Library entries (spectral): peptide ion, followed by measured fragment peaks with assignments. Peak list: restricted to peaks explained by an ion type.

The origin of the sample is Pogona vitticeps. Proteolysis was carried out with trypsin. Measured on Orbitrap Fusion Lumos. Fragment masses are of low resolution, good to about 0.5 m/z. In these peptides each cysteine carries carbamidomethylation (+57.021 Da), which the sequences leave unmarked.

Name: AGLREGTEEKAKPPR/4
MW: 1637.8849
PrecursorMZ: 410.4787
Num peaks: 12
175.1 5 y_1
272.2 5 y_2
369.3 17 y_3
398.3 4 b_4
404.5 14 y_7-H2O^2+
497.4 9 y_4
517.7 22 y_14-H2O^3+ or y_14-NH3^3+
523.6 100 y_14^3+
527.4 7 b_5
568.4 16 y_5
569.5 3 y_5 isotope
584.4 4 b_6
Reliability: very strong

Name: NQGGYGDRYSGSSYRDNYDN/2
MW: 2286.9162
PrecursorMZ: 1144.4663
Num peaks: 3
798.9 24 y_13^2+
882.6 63 b_16^2+
1127.3 100 a_11
Reliability: very strong